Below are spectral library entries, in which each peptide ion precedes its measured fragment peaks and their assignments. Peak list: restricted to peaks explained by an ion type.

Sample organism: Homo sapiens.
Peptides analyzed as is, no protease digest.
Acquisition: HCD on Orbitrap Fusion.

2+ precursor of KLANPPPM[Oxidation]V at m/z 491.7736
84.081 / 250 (immonium K-NH3)
86.096 / 999 (immonium L/I)
311.190 / 77 (b6^2)
410.240 / 178 (b4-NH3)
427.267 / 192 (b4)
433.237 / 163 (b8^2)
524.320 / 141 (b5)
556.280 / 250 (y5)
Conf.: 0.99

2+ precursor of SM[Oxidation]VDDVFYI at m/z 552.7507
86.097 / 558 (immonium L/I)
120.081 / 466 (immonium F)
132.103 / 283 (y1)
136.076 / 999 (immonium Y)
235.076 / 113 (b2)
295.167 / 307 (y2)
330.132 / 56 (VDD internal)
546.190 / 70 (b5-H2O)
564.202 / 72 (b5)
645.260 / 43 (b6-H2O)
663.270 / 117 (b6)
792.330 / 92 (b7-H2O)
810.339 / 443 (b7)
973.404 / 202 (b8)
Conf.: 0.99

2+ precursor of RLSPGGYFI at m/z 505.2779
86.096 / 406 (immonium L/I)
120.081 / 999 (immonium F)
132.102 / 295 (y1)
136.076 / 195 (immonium Y)
253.166 / 29 (b2-NH3)
270.193 / 23 (b2)
279.171 / 237 (y2)
357.224 / 82 (b3)
366.196 / 55 (b7^2)
439.730 / 111 (b8^2)
496.271 / 63 (precursor-H2O^2)
511.299 / 29 (b5)
540.326 / 56 (a6)
568.320 / 242 (b6)
653.330 / 64 (y6)
703.389 / 412 (a7)
731.383 / 822 (b7)
850.457 / 204 (a8)
878.451 / 476 (b8)
Conf.: 0.99

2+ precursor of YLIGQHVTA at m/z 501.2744
84.044 / 104 (immonium Q-NH3)
86.096 / 578 (immonium L/I)
101.071 / 60 (immonium Q)
110.071 / 234 (immonium H)
136.076 / 999 (immonium Y)
191.103 / 80 (y2)
209.140 / 79 (HV-CO internal)
237.135 / 122 (HV internal)
249.160 / 681 (a2)
277.155 / 428 (b2)
323.147 / 151 (GQH internal)
363.201 / 71 (y7^2)
422.216 / 102 (GQHV internal)
427.231 / 95 (y4)
436.232 / 191 (IGQH internal)
456.751 / 71 (b8^2)
612.311 / 259 (y6)
725.395 / 628 (y7)
811.446 / 72 (b7)
Conf.: 0.99

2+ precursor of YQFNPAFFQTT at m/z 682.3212
101.071 / 200 (immonium Q)
120.065 / 175 (y1)
120.080 / 999 (immonium F)
136.075 / 691 (immonium Y)
169.097 / 207 (PA internal)
203.103 / 212 (y2-H2O)
212.103 / 131 (NP internal)
221.113 / 370 (y2)
276.134 / 271 (QF internal)
292.129 / 604 (b2)
316.166 / 178 (PAF internal)
331.161 / 120 (y3-H2O)
439.198 / 134 (b3)
478.230 / 130 (y4-H2O)
496.241 / 373 (y4)
553.241 / 424 (b4)
643.309 / 168 (y5)
673.315 / 492 (precursor-H2O^2)
721.330 / 339 (b6)
811.399 / 489 (y7)
851.371 / 184 (b7-NH3)
868.400 / 721 (b7)
1015.468 / 205 (b8)
1143.526 / 384 (b9)
Conf.: 0.99

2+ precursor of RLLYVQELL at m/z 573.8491
84.045 / 210 (immonium E-H2O)
86.097 / 990 (immonium L/I)
101.071 / 128 (immonium Q)
102.055 / 146 (immonium E)
132.103 / 230 (y1)
136.076 / 143 (immonium Y)
245.188 / 190 (y2)
258.110 / 78 (QE internal)
383.279 / 109 (b3)
451.762 / 253 (b7^2)
508.305 / 417 (b8^2)
518.349 / 114 (a4)
546.345 / 337 (b4)
564.847 / 50 (precursor-H2O^2)
565.348 / 60 (precursor-H2O^2 M+1)
617.418 / 211 (a5)
645.413 / 415 (b5)
745.477 / 88 (a6)
773.473 / 343 (b6)
874.521 / 298 (a7)
902.516 / 999 (b7)
1015.602 / 175 (b8)
1016.604 / 190 (b8 M+1)
Conf.: 0.99